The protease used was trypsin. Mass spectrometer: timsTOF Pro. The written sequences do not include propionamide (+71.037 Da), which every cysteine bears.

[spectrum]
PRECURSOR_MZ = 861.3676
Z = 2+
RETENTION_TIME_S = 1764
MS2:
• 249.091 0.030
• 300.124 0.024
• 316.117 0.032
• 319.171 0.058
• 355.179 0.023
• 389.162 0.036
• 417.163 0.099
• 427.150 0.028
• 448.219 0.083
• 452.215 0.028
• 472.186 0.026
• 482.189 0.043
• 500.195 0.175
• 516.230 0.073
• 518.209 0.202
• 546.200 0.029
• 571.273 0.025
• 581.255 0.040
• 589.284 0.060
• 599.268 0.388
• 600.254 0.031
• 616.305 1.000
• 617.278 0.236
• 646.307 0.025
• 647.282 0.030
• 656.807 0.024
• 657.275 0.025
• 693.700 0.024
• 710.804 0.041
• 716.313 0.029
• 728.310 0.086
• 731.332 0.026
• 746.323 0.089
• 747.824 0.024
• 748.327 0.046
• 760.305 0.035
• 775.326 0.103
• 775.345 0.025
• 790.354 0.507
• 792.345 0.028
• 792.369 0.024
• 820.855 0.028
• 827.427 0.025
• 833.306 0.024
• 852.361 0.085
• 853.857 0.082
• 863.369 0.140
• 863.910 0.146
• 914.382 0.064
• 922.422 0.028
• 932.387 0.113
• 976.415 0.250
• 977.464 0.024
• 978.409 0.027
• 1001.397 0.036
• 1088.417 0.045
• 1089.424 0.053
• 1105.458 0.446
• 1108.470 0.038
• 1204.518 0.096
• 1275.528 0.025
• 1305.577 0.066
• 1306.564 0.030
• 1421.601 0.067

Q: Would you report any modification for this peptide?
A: No, nothing to report.

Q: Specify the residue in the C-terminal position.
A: R (arginine).

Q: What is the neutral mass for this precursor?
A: 1720.721 Da = 2 × (m/z − 1.00728).

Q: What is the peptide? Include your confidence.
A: TAEDTVEDACPAEGSR
Estimated confidence: 99%

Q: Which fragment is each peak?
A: 616.305 -> y6, 790.354 -> y7, 1105.458 -> y10, 599.268 -> b6-H2O, 976.415 -> y9, 617.278 -> b6, 518.209 -> b5, 500.195 -> b5-H2O, 932.387 -> b9, 775.326 -> y14(2+), 417.163 -> b4, 1204.518 -> y11, 746.323 -> b7, 728.310 -> b7-H2O, 852.361 -> parent-H2O(2+), 448.219 -> y4, 1305.577 -> y12, 914.382 -> b9-H2O, 589.284 -> a6, 319.171 -> y3, 1089.424 -> b10-H2O iso1, 1088.417 -> b10-H2O, 710.804 -> y13(2+), 316.117 -> AED internal, 472.186 -> CPAE internal